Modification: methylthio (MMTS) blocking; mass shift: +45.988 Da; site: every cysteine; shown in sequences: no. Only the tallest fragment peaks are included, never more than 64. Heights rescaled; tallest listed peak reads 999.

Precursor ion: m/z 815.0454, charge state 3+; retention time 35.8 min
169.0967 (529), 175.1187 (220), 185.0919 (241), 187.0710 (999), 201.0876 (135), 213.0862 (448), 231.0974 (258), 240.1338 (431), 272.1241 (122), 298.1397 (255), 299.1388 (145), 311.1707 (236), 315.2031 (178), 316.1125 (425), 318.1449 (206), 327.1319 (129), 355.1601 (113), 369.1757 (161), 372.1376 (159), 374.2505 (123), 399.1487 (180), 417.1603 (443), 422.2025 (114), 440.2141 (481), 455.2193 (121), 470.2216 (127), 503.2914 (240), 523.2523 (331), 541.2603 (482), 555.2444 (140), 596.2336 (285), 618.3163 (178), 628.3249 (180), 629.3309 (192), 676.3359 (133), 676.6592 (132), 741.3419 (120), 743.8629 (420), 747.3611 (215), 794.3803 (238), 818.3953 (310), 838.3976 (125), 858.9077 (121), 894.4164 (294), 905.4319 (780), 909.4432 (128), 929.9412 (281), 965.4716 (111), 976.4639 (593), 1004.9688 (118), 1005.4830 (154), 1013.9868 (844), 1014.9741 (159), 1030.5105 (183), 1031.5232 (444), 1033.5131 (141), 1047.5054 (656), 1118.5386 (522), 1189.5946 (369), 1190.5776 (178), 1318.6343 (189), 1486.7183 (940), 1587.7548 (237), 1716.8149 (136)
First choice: GEETPAAAETPAEAAAASAEDEAKR
Est. probability: 99%
Monoisotopic mass: 2442.1147 Da
Bonds covered: 21 of 24
Protein match: Skin secretory protein xP2-like isoform X1 (LOC103514141, A0A1S3D9I6)
Protein's organism: Diaphorina citri
Measured neutral mass: 2442.114 Da
Residues whose order the peaks leave open: G1-E2, P11-A12, A23-K24
Annotation:
b2: 187.07
y15: 1486.72
y21++: 1013.99
y8: 905.43
y10: 1047.51
y9: 976.46
internal PA: 169.10
y11: 1118.54
internal PAAAET: 541.26
internal PAAAE: 440.21
internal ET-H2O: 213.09
b4: 417.16
internal PAA: 240.13
b3: 316.11
y15++: 743.86
y12: 1189.59
y7: 818.40
y18++: 894.42
y19++: 929.94
internal ET: 231.10
internal PAE: 298.14
y4: 503.29
y16++: 794.38
y16: 1587.75
internal PAAA: 311.17
y1: 175.12
y6: 747.36
y13: 1318.63
b4-H2O: 399.15
y5: 618.32
internal PAEA: 369.18
y21-NH3++: 1005.48
y17: 1716.81
internal AE: 201.09
y3: 374.25
internal AAE: 272.12
y17++: 858.91
y21-H2O++: 1004.97
y20++: 965.47

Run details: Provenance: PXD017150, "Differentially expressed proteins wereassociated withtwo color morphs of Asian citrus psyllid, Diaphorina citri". Species of origin: Diaphorina citri. The protease here was trypsin. Acquisition instrument: Q Exactive.